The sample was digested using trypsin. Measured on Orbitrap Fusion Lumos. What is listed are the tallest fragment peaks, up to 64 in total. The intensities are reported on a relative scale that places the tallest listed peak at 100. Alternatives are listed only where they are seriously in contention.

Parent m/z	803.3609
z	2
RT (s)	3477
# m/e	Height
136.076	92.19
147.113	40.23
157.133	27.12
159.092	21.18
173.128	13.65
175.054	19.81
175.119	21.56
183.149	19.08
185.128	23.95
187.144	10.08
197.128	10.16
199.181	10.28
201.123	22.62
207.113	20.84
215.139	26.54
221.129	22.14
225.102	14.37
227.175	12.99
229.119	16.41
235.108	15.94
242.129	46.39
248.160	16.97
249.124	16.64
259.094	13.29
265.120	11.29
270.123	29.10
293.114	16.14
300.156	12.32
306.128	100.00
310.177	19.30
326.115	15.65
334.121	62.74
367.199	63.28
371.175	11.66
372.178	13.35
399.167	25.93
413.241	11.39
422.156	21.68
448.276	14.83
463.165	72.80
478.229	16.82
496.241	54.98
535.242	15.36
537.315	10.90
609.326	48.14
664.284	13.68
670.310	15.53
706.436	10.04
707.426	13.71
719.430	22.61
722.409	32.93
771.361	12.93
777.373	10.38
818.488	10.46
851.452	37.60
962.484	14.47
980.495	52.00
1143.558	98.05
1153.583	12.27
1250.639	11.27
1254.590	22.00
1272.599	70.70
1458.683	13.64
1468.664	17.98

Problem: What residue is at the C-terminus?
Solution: The residue is lysine (K).

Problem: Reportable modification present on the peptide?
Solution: Yes. To report: oxidation on M1.

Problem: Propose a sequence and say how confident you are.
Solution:
- M[+15.9949]WEYEELLEGYK (near certain, 99%)

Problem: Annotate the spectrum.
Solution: 306.128 is a2 | 1143.558 is y9 | 136.076 is imm Y | 463.165 is b3 | 1272.599 is y10 | 367.199 is y3 | 334.121 is b2 | 496.241 is y4 | 980.495 is y8 | 609.326 is y5 | 147.113 is y1 | 851.452 is y7 | 722.409 is y6 | 270.123 is b2-CH4SO | 399.167 is b3-CH4SO | 1254.590 is y10-H2O | 422.156 is internal EYE | 159.092 is imm W | 310.177 is y2 | 478.229 is y4-H2O | 293.114 is internal EY | 535.242 is internal YEEL | 962.484 is y8-H2O | 1458.683 is y11 | 372.178 is internal EEL | 259.094 is internal EE | 227.175 is internal LL | 771.361 is p-CH4SO²⁺ | 300.156 is internal LEG | 413.241 is internal LLEG | 265.120 is internal EY-CO | 199.181 is internal LL-CO

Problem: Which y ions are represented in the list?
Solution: y1, y2, y3, y4, y5, y6, y7, y8, y9, y10 and y11.

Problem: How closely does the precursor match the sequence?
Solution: With a calculated m/z of 803.3607, the error comes to +0.2 ppm.

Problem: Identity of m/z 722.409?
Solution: That's y6 at m/z 722.409, in other words the last 6 residues (LLEGYK), charge 1+.